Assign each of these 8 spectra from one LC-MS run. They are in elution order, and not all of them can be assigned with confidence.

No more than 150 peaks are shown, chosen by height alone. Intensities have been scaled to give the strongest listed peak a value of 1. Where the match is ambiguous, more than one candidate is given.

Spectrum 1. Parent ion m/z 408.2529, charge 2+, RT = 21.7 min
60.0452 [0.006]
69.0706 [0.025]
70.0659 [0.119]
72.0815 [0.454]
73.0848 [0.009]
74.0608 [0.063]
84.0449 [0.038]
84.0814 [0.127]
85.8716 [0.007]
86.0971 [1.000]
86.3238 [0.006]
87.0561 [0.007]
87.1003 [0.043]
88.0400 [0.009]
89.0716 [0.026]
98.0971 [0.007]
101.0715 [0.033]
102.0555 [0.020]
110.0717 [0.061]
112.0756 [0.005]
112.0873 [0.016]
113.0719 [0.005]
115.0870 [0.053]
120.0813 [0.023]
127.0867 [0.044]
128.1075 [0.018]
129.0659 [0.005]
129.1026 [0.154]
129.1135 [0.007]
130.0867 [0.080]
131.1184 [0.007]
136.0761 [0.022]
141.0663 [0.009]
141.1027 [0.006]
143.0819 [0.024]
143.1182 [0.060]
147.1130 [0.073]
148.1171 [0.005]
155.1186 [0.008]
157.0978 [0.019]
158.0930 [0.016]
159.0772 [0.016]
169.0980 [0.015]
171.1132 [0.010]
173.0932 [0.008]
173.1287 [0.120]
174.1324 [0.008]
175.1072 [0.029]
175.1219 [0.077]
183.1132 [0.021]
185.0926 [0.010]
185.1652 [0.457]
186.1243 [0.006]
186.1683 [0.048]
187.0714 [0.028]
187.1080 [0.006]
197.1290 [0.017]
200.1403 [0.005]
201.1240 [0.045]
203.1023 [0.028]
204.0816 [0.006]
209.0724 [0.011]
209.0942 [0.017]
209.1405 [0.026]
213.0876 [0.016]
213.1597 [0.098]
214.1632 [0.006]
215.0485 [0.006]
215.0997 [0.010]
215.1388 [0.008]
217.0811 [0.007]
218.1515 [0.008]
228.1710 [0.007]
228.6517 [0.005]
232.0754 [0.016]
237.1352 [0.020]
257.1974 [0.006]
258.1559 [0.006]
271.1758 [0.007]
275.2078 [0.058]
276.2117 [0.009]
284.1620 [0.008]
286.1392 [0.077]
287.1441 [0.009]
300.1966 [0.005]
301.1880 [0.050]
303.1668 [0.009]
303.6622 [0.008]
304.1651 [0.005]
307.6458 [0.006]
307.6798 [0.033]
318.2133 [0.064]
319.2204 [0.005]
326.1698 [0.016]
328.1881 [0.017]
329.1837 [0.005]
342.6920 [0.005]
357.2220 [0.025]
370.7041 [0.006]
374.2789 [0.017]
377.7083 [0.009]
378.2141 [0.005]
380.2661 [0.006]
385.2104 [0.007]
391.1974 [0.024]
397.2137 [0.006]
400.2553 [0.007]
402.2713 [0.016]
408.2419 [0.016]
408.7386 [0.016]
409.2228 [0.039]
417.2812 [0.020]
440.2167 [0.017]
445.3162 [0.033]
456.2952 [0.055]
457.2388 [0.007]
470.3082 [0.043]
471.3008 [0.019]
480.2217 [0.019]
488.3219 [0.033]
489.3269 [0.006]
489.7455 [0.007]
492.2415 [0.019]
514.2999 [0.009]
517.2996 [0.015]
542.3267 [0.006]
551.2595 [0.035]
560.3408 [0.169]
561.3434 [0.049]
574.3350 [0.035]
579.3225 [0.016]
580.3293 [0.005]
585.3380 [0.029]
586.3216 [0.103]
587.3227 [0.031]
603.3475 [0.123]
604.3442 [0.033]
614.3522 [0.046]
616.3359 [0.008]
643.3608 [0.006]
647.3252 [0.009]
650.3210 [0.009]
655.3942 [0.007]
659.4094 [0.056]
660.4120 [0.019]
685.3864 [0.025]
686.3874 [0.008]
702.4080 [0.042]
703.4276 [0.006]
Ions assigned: 147.1130: y(1) +K | 318.2133: y(2) +K(carb) | 488.3219: y(4) +GL | 603.3475: y(5) +D | 702.4080: y(6) +V | 213.1597: b(2) +LV | 328.1881: b(3) +D | 385.2104: b(4) +G | 129.1026: y(1)-H2O | 130.0867: y(1)-NH3 | 301.1880: y(2)-NH3 | 470.3082: y(4)-H2O | 471.3008: y(4)-NH3 | 585.3380: y(5)-H2O | 586.3216: y(5)-NH3 | 685.3864: y(6)-NH3 | 185.1652: a(2) | 300.1966: a(3) | 143.1182: internal GL-CO | 171.1132: internal GL | 286.1392: internal DGL | 457.2388: internal DGLK(carb) | 72.0815: imm. V | 84.0814: imm. K-NH3 | 86.0971: imm. L/I | 88.0400: imm. D | 73.0848: imm. V 13C | 87.1003: imm. L/I 13C | 148.1171: y(1) 13C | 186.1683: a(2) 13C | 214.1632: b(2) 13C | 287.1441: internal DGL 13C | 489.3269: y(4) 13C | 587.3227: y(5)-NH3 13C | 686.3874: y(6)-NH3 13C
Interpretation: LVDGLK(carb)K
Conf.: 0.90
Molecular formula: C36H66N10O11; Residues whose order the peaks leave open: none

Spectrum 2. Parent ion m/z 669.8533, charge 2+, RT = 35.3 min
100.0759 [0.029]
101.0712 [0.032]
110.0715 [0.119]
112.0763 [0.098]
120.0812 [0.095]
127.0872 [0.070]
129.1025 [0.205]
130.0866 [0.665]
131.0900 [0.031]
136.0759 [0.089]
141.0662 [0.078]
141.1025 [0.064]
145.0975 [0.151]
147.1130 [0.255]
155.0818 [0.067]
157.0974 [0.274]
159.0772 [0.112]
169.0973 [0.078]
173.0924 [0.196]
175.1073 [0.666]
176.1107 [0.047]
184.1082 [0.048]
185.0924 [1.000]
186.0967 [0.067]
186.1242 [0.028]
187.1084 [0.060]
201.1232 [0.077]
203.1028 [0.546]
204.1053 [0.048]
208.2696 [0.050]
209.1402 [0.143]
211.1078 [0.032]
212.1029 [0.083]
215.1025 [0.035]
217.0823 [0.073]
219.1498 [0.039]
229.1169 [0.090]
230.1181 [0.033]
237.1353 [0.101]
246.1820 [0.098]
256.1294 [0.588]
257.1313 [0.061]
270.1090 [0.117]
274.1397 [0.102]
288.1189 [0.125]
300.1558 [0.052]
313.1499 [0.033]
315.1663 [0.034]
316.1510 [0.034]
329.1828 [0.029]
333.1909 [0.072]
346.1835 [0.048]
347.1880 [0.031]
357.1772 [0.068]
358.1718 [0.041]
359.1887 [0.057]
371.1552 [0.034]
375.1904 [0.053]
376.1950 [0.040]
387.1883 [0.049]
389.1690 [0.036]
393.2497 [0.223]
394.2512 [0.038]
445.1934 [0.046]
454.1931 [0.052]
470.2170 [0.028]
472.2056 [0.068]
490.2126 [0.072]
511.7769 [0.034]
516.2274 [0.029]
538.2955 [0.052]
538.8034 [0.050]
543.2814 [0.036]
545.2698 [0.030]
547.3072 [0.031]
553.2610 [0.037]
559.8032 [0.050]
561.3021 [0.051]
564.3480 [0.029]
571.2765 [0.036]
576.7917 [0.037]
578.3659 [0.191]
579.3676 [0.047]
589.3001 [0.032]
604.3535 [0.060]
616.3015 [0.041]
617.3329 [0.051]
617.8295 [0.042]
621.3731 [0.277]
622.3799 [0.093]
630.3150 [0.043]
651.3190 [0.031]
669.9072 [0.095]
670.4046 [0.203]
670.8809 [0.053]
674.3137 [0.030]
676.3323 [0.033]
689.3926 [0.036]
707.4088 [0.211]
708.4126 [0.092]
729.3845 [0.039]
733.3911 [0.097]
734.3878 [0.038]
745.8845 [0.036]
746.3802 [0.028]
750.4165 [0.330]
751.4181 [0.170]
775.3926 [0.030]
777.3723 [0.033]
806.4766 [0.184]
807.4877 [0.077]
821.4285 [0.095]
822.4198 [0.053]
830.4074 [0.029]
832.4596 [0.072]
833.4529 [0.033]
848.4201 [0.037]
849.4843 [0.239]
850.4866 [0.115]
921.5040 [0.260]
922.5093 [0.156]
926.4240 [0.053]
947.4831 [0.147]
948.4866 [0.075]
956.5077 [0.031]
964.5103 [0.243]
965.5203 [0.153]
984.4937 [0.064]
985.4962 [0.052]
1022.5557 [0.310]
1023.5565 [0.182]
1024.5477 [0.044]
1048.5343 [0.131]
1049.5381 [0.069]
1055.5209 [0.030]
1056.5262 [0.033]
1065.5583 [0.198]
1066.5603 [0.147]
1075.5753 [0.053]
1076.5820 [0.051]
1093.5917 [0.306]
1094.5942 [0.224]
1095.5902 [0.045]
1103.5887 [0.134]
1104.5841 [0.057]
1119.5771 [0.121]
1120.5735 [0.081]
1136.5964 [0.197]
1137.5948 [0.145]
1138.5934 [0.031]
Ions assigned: 147.1130: y(1) +K | 246.1820: y(2) +V | 393.2497: y(3) +F | 564.3480: y(4) +K(carb) | 621.3731: y(5) +G | 750.4165: y(6) +E | 1065.5583: y(9) +SDI | 1136.5964: y(10) +A | 203.1028: b(2) +TT | 274.1397: b(3) +A | 129.1025: y(1)-H2O | 130.0866: y(1)-NH3 | 733.3911: y(6)-NH3 | 1048.5343: y(9)-NH3 | 1119.5771: y(10)-NH3 | 185.0924: b(2)-H2O | 256.1294: b(3)-H2O | 571.2765: b(6)-H2O | 175.1073: a(2) | 141.0662: internal AS-H2O | 145.0975: internal TA-CO | 155.0818: internal TA-H2O | 159.0772: internal AS | 173.0924: internal TA | 201.1232: internal DI-CO | 229.1169: internal DI | 300.1558: internal IEG | 316.1510: internal SDI | 358.1718: internal EGK(carb) | 387.1883: internal ASDI | 445.1934: internal SDIE | 120.0812: imm. F | 131.0900: y(1)-NH3 13C | 176.1107: a(2) 13C | 186.0967: b(2)-H2O 13C | 204.1053: b(2) 13C | 230.1181: internal DI 13C | 257.1313: b(3)-H2O 13C | 394.2512: y(3) 13C | 622.3799: y(5) 13C | 734.3878: y(6)-NH3 13C | 751.4181: y(6) 13C | 1049.5381: y(9)-NH3 13C | 1066.5603: y(9) 13C | 1120.5735: y(10)-NH3 13C | 1137.5948: y(10) 13C | 1138.5934: y(10) 13C2
Interpretation: TTASDIEGK(carb)FVK
Conf.: 0.90
Molecular formula: C58H95N15O21; Protein: Elongation factor G (fusA, A0AAQ0FG70); Residues whose order the peaks leave open: S4-I6

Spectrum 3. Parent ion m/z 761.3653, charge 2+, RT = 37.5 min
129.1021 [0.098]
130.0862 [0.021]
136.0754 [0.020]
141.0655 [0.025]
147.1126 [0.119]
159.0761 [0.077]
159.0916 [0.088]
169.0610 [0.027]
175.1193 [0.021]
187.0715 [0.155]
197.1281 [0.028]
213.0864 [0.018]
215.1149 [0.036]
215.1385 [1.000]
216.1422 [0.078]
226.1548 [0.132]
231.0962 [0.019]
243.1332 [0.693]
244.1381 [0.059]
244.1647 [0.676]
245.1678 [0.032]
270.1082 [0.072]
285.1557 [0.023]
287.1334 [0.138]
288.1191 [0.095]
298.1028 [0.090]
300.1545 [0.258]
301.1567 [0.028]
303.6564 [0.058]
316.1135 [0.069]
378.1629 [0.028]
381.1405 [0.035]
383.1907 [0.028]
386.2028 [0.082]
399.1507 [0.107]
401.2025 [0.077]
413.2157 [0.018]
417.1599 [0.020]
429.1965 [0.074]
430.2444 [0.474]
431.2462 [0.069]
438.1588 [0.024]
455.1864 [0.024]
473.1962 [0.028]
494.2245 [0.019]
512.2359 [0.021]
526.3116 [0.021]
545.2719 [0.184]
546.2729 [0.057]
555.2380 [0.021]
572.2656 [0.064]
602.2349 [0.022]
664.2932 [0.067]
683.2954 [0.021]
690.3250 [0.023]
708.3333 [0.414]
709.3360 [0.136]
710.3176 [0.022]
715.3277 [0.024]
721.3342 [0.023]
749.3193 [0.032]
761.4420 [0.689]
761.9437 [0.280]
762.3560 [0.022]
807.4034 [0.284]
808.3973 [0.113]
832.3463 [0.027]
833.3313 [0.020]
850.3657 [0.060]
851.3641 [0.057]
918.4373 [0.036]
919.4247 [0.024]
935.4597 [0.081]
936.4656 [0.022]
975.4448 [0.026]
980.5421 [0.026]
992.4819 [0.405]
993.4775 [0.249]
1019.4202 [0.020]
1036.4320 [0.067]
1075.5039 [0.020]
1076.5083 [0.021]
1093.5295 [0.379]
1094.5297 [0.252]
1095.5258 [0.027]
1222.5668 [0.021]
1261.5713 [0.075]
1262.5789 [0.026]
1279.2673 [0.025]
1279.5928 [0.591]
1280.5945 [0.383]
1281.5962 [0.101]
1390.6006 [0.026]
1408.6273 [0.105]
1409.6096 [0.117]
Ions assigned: nothing assigned
Interpretation: none found

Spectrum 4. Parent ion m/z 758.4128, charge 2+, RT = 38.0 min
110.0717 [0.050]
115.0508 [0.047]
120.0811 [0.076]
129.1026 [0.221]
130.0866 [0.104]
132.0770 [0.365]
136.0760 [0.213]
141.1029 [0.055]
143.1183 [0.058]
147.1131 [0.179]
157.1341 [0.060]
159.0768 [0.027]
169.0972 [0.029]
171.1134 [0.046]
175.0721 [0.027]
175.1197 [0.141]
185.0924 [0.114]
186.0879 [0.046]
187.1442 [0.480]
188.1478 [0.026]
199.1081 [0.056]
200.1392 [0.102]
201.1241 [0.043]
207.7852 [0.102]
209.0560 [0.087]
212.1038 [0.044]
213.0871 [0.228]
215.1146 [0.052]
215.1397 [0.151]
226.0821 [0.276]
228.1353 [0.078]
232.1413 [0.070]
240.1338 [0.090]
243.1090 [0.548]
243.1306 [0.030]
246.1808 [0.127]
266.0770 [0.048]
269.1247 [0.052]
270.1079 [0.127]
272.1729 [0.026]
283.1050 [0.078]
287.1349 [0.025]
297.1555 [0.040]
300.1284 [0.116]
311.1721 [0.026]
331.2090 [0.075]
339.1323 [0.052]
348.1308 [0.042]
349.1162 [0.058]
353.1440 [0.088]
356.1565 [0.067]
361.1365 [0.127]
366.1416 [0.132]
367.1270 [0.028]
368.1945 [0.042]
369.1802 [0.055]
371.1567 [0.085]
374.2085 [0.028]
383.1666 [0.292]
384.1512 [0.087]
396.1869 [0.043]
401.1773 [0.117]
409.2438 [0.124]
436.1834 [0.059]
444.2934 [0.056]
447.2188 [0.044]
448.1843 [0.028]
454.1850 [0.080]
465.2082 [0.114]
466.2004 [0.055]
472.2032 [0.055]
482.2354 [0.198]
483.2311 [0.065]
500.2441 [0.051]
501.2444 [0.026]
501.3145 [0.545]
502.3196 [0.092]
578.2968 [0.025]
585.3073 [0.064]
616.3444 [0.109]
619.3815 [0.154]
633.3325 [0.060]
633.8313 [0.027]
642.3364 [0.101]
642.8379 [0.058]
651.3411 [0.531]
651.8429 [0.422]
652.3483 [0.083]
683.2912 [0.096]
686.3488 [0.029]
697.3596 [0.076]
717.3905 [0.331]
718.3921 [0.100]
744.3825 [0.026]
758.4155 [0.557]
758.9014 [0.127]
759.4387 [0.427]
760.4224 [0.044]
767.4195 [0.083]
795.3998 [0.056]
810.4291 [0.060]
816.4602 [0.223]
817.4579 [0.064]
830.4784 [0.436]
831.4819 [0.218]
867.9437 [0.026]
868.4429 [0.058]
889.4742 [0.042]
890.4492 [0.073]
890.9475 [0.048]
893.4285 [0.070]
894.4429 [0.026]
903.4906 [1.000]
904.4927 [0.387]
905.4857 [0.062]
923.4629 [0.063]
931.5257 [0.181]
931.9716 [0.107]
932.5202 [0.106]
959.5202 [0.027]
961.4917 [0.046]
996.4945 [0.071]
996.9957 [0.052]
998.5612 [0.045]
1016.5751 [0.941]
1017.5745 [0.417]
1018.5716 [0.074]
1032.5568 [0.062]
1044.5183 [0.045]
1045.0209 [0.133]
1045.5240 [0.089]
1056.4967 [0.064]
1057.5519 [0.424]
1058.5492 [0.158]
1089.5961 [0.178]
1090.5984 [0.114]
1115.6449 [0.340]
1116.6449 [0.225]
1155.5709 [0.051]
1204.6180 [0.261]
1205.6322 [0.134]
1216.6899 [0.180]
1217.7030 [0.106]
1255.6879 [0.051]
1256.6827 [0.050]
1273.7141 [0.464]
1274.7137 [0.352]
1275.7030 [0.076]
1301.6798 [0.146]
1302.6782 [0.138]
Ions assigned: nothing assigned
Interpretation: unknown

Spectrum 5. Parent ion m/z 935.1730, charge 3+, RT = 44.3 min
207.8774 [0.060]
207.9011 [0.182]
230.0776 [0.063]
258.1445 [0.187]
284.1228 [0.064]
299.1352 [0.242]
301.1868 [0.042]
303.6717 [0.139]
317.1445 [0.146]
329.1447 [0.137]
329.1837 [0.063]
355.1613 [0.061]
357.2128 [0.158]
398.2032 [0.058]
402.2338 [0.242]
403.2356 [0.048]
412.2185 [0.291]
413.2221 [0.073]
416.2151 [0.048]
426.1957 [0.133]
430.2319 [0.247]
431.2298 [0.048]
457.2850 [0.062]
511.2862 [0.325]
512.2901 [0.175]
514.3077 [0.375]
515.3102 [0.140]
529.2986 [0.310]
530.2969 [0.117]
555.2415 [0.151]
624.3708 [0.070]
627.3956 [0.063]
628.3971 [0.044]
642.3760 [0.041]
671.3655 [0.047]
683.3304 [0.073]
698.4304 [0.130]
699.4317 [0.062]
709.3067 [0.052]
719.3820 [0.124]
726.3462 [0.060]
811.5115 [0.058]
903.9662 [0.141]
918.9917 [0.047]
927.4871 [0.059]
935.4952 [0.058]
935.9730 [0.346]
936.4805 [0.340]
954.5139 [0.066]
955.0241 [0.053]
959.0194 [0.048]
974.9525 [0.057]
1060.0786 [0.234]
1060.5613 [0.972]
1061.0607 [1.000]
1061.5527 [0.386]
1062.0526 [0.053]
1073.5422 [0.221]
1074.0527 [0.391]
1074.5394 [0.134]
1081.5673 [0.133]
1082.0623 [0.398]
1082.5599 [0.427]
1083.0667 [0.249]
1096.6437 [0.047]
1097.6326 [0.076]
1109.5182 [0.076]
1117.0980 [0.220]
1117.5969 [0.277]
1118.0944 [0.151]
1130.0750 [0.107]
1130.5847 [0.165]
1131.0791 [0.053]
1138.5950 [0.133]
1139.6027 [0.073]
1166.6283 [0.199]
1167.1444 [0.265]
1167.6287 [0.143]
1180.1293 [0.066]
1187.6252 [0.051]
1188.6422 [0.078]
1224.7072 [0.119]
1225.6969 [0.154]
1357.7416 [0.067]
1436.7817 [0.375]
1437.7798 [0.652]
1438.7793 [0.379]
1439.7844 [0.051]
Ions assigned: 457.2850: y(4) | 514.3077: y(5) +G | 1081.5673: y(21)++ | 1187.6252: y(23)++ +VI | 317.1445: b(4) | 430.2319: b(5) +I | 529.2986: b(6) +V | 642.3760: b(7) +I | 1060.5613: b(21)++ | 299.1352: b(4)-H2O | 412.2185: b(5)-H2O | 511.2862: b(6)-H2O | 624.3708: b(7)-H2O | 402.2338: a(5) | 258.1445: internal SGI | 284.1228: internal PDA | 329.1447: internal DAAA | 329.1837: internal AEK | 355.1613: internal PDAA | 357.2128: internal SGIV | 426.1957: internal PDAAA | 555.2415: internal PDAAAE | 403.2356: a(5) 13C | 413.2221: b(5)-H2O 13C | 512.2901: b(6)-H2O 13C | 515.3102: y(5) 13C | 530.2969: b(6) 13C | 1061.0607: b(21)++ 13C
Interpretation: TASGIVIPDAAAEKPDQGE(cam)VLAVGPGKR
Conf.: 0.10
Close rivals: TASGIVIPDAAAEKPD(cam)QGEVLAVGPGKR (0.10); TASGIVIPD(cam)AAAEKPDQGEVLAVGPGKR (0.10); TASGIVIPDAAAE(cam)KPDQGEVLAVGPGKR (0.05); anything else (0.65)

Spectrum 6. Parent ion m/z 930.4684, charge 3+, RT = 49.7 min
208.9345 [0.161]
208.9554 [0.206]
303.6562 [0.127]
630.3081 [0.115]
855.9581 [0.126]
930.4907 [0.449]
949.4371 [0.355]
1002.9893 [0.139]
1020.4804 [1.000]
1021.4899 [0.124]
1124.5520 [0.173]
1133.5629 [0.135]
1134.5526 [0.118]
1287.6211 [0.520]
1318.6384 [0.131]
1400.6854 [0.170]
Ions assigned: 949.4371: y(8) | 1020.4804: y(9) +A | 1133.5629: y(10) +I | 1318.6384: y(12) +GQ | 1124.5520: b(11) | 1287.6211: b(12) +Y | 1400.6854: b(13) +L | 1021.4899: y(9) 13C
Interpretation: LSETAIHN(deam)GTVYLAGQIAEDTTQDIK
Conf.: 0.75
Close rivals: anything else (0.25)

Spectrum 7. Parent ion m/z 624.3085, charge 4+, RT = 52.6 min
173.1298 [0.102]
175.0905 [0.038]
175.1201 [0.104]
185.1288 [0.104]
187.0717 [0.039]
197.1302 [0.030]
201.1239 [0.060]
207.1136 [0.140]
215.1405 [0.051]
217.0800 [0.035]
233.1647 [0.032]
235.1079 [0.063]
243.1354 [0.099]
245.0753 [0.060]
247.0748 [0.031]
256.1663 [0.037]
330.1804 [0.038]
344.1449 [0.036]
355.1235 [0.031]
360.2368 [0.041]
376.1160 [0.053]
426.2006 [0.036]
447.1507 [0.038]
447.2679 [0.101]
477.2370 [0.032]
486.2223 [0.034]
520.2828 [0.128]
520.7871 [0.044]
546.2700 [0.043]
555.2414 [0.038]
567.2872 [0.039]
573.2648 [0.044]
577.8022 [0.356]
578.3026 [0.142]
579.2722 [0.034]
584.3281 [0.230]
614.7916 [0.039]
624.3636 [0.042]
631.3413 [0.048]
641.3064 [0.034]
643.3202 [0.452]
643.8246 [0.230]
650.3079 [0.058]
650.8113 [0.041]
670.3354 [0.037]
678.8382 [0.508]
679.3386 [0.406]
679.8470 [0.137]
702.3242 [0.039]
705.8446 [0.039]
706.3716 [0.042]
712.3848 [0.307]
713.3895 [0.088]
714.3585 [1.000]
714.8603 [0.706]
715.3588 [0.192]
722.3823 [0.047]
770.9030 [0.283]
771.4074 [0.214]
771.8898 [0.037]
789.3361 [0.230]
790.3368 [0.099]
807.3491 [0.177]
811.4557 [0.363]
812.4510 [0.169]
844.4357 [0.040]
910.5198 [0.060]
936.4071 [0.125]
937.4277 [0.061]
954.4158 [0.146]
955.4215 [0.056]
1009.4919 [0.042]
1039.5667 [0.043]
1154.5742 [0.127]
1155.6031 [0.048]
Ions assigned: 175.1201: y(1) +R | 360.2368: y(3) +GK | 584.3281: y(5) +H(ox)A | 712.3848: y(6) +Q | 811.4557: y(7) +V | 910.5198: y(8) +V | 1039.5667: y(9) +E | 520.2828: y(9)++ | 577.8022: y(10)++ +D | 643.3202: y(11)++ +M | 678.8382: y(12)++ +A | 714.3585: y(13)++ +A | 770.9030: y(14)++ +I | 844.4357: y(15)++ +F | 1009.4919: y(19)++ | 235.1079: b(2) +FS | 477.2370: b(4) +LE | 807.3491: b(8) | 954.4158: b(9) +F | 670.3354: y(12)-NH3++ | 705.8446: y(13)-NH3++ | 330.1804: b(3)-H2O | 573.2648: b(6)-H2O | 789.3361: b(8)-H2O | 936.4071: b(9)-H2O | 207.1136: a(2) | 173.1298: internal SL-CO | 185.1288: internal IA | 187.0717: internal EG | 201.1239: internal SL | 215.1405: internal LE-CO | 217.0800: internal ES | 243.1354: internal LE | 245.0753: internal DE | 247.0748: internal MD | 256.1663: internal IAA | 344.1449: internal DEV | 376.1160: internal MDE | 520.7871: y(9)++ 13C | 578.3026: y(10)++ 13C | 643.8246: y(11)++ 13C | 679.3386: y(12)++ 13C | 713.3895: y(6) 13C | 714.8603: y(13)++ 13C | 715.3588: y(13)++ 13C2 | 771.4074: y(14)++ 13C | 790.3368: b(8)-H2O 13C | 955.4215: b(9) 13C
Interpretation: FSLEGGESFIAAMDEVVQH(ox)AGKR
Conf.: 0.50
Close rivals: anything else (0.50)

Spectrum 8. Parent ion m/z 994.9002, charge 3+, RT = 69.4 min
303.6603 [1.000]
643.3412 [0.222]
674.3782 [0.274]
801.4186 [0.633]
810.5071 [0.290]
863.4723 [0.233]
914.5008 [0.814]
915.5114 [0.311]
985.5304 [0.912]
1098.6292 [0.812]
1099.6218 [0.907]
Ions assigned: 801.4186: y(8) | 914.5008: y(9) +L | 985.5304: y(10) +A | 1098.6292: y(11) +L | 810.5071: b(8) | 915.5114: y(9) 13C
Interpretation: KIADIIGVIDGIAFQTNILALNAAVEAAR at M+2
Conf.: 0.25
Close rivals: KIADIIGVIDGIAFQTN(deam)ILALNAAVEAAR at M+1 (0.25); KIADIIGVIDGIAFQ(deam)TNILALNAAVEAAR at M+1 (0.10); anything else (0.40)

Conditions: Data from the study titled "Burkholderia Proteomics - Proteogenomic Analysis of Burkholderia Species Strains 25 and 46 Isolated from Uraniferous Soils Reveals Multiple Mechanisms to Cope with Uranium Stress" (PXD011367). Sample source (organism): Burkholderia sp. H5.7(2011). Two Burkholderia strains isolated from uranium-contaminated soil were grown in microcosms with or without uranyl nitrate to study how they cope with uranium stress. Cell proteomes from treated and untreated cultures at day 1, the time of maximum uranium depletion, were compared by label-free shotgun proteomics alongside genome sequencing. Sample conditions: strain: SRS-46; genome: SAMN08567954; material: cells; treatment: untreated (no uranium); dose: 0 µM uranium; time: 1 day; medium: 4 M medium with 0.04% yeast extract. The proteins underwent trypsin digestion. Run on Q Exactive.